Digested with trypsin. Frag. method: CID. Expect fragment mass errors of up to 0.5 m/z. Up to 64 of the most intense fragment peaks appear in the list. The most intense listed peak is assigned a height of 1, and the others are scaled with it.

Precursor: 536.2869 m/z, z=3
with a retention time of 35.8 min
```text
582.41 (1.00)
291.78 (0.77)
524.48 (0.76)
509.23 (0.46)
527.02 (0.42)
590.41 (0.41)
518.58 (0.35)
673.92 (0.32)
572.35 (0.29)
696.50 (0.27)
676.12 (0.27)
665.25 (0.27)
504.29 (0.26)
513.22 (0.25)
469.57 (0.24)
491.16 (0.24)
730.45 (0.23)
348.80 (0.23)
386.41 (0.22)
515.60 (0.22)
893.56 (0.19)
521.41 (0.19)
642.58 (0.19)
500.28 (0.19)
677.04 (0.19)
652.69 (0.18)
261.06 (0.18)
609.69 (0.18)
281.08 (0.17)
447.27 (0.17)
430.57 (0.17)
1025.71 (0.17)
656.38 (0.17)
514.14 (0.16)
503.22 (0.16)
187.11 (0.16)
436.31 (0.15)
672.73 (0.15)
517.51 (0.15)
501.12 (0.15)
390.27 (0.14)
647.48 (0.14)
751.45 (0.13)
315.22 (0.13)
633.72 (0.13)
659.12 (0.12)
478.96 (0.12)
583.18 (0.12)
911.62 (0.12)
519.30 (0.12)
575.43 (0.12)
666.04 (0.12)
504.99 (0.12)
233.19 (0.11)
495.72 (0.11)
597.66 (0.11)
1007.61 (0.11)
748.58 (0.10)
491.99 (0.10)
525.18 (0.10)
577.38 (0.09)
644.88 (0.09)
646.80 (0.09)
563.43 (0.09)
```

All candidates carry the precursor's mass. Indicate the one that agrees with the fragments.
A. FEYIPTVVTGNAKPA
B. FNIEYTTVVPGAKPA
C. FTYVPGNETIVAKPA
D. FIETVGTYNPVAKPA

D, peptide FIETVGTYNPVAKPA. b and y ions that find a matching peak: 8 for A, 5 for B, 6 for C and 20 for D.

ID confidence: secure
What each peak is: 187.11 y2+ | 233.19 a2+ | 291.78 y6++ | 315.22 y3+ | 348.80 y7++ | 386.41 y4+ | 390.27 b3+ | 430.57 y8++ | 509.23 y10++ | 572.35 b5-H2O+ | 582.41 y6+ | 590.41 b5+ | 609.69 y12++ | 673.92 y13++ | 696.50 y7+ | 730.45 y14++ or b7-H2O+ | 893.56 b8-H2O+ | 911.62 b8+